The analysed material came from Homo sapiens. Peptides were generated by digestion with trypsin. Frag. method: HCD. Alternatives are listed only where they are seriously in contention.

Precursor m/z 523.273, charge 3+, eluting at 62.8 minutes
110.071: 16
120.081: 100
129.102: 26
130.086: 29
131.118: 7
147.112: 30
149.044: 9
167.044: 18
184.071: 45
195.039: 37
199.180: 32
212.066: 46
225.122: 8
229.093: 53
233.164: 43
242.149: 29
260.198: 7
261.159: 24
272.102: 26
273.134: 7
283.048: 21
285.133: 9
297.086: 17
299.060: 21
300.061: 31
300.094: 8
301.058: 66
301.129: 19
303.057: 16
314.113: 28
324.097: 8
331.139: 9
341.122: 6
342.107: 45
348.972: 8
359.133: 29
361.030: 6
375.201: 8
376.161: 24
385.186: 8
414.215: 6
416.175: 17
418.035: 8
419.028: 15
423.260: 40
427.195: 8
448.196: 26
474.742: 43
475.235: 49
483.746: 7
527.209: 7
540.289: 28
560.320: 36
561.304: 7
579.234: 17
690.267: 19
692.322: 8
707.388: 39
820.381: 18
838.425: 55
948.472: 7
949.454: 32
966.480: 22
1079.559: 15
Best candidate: NNFLIQMFHYIK
Confidence: confident
Modified residues: none
Formula: C75H110N18O17S
Theoretical neutral mass: 1566.8017 Da
Bond coverage: 10 of 11
Source protein: Aspartoacylase (ASPA, P45381)
Taxon: Homo sapiens
Peak assignments:
110.071  imm. H
120.081  imm. F
129.102  y1-H2O+
130.086  y1-NH3+
147.112  y1+
212.066  b2-NH3+
229.093  b2+
233.164  internal FL-CO
242.149  internal IQ
260.198  y2+
261.159  internal FL
273.134  internal HY-CO
285.133  internal FH
301.129  internal HY
359.133  b3-NH3+
375.201  internal NFL
376.161  b3+
414.215  internal HYI
416.175  internal MFH
423.260  y3+
448.196  internal FHY
475.235  y7-NH3++
483.746  y7++
540.289  y8++
560.320  y4+
579.234  internal MFHY
707.388  y5+
838.425  y6+
949.454  y7-NH3+
966.480  y7+
1079.559  y8+